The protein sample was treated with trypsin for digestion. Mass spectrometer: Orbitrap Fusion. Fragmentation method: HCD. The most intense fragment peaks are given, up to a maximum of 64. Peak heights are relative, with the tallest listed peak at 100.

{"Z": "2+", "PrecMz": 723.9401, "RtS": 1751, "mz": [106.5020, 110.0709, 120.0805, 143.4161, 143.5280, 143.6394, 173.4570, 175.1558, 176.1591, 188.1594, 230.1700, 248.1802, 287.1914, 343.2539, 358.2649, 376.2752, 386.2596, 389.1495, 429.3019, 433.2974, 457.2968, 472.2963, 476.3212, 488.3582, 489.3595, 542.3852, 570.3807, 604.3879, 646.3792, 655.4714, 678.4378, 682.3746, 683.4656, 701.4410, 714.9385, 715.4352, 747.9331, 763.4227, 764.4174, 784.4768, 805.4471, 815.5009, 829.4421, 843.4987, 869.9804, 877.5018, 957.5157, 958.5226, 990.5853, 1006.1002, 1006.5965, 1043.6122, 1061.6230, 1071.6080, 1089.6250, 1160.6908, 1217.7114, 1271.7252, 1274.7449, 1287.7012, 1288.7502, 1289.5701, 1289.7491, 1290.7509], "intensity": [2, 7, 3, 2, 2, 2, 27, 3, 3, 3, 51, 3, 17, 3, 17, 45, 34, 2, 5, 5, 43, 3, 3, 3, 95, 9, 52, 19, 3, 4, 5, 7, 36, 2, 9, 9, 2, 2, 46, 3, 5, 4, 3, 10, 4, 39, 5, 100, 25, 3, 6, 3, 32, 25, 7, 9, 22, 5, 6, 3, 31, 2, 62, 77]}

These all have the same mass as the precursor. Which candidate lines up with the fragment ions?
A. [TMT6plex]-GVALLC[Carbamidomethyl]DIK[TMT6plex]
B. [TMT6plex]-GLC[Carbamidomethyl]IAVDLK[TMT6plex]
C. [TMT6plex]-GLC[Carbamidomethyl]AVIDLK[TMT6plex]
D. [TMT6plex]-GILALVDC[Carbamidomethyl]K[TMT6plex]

A fits best. Counting the matched b and y ions gives 16 for A, 8 for B, 8 for C and 4 for D.

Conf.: firm
Fragment assignments: {"230.1700": "intact tag", "287.1914": "b1", "358.2649": "a2", "376.2752": "y1", "386.2596": "b2", "389.1495": "internal-LC[Carbamidomethyl]D", "429.3019": "a3", "457.2968": "b3", "489.3595": "y2", "542.3852": "a4", "570.3807": "b4", "604.3879": "y3", "655.4714": "a5", "683.4656": "b5", "714.9385": "parent-H2O(2+)", "715.4352": "parent-H2O(2+) iso1", "764.4174": "y4", "815.5009": "a6", "843.4987": "b6", "877.5018": "y5", "958.5226": "b7", "990.5853": "y6", "1043.6122": "y7-H2O", "1061.6230": "y7", "1071.6080": "b8", "1160.6908": "y8"}